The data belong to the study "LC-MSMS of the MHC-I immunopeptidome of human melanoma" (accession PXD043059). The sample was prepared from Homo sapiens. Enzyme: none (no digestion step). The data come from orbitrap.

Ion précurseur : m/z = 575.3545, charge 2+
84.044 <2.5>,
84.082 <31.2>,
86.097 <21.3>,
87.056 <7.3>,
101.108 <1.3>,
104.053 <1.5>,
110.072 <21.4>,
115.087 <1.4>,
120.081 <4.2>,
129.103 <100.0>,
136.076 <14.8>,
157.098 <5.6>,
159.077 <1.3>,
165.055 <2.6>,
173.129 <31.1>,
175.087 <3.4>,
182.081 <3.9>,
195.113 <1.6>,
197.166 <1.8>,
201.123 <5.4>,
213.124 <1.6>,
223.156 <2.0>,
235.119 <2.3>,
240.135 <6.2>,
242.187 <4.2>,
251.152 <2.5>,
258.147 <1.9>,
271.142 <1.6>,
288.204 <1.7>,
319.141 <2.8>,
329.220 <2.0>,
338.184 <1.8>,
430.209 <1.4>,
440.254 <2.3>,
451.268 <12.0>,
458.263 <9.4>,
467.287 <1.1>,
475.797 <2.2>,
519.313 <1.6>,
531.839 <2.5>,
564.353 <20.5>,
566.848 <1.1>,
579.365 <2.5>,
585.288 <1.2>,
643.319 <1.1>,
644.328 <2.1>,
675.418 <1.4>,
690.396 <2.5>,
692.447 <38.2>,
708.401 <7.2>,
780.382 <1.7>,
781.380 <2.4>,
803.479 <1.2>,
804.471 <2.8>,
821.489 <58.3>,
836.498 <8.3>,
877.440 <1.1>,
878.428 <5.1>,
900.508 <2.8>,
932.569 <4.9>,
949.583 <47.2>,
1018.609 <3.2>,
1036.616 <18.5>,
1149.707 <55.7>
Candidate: SLKEKIYRL
P(correct): 99%
Molecular formula: C53H92N14O14
Precursor error: +2.3 ppm
Share of listed intensity explained: 62%
Backbone bonds with an ion: 8 of 8
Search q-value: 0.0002
Protein match: KN motif and ankyrin repeat domain-containing protein 1 (KANK1, Q14678)
Residues: 464-472
Protein's organism: Homo sapiens
Neutral mass: 1148.694 Da
Order not shown by the fragments: none
Annotation:
84.044 <2.5> = imm. E-H2O,
84.082 <31.2> = imm. K-NH3,
86.097 <21.3> = imm. L/I,
87.056 <7.3> = ?,
101.108 <1.3> = imm. K,
104.053 <1.5> = ?,
110.072 <21.4> = ?,
115.087 <1.4> = ?,
120.081 <4.2> = ?,
129.103 <100.0> = ?,
136.076 <14.8> = imm. Y,
157.098 <5.6> = ?,
159.077 <1.3> = ?,
165.055 <2.6> = ?,
173.129 <31.1> = a2,
175.087 <3.4> = ?,
182.081 <3.9> = ?,
195.113 <1.6> = ?,
197.166 <1.8> = ?,
201.123 <5.4> = b2,
213.124 <1.6> = ?,
223.156 <2.0> = ?,
235.119 <2.3> = ?,
240.135 <6.2> = int KE-H2O,
242.187 <4.2> = int LK,
251.152 <2.5> = ?,
258.147 <1.9> = int KE,
271.142 <1.6> = ?,
288.204 <1.7> = y2,
319.141 <2.8> = ?,
329.220 <2.0> = b3,
338.184 <1.8> = ?,
430.209 <1.4> = ?,
440.254 <2.3> = b4-H2O,
451.268 <12.0> = y3,
458.263 <9.4> = b4,
467.287 <1.1> = ?,
475.797 <2.2> = ?,
519.313 <1.6> = ?,
531.839 <2.5> = y8²⁺,
564.353 <20.5> = y4,
566.848 <1.1> = precursor-NH3²⁺,
579.365 <2.5> = ?,
585.288 <1.2> = ?,
643.319 <1.1> = ?,
644.328 <2.1> = ?,
675.418 <1.4> = y5-NH3,
690.396 <2.5> = ?,
692.447 <38.2> = y5,
708.401 <7.2> = ?,
780.382 <1.7> = ?,
781.380 <2.4> = ?,
803.479 <1.2> = y6-H2O,
804.471 <2.8> = y6-NH3,
821.489 <58.3> = y6,
836.498 <8.3> = ?,
877.440 <1.1> = ?,
878.428 <5.1> = ?,
900.508 <2.8> = ?,
932.569 <4.9> = y7-NH3,
949.583 <47.2> = y7,
1018.609 <3.2> = b8,
1036.616 <18.5> = ?,
1149.707 <55.7> = precursor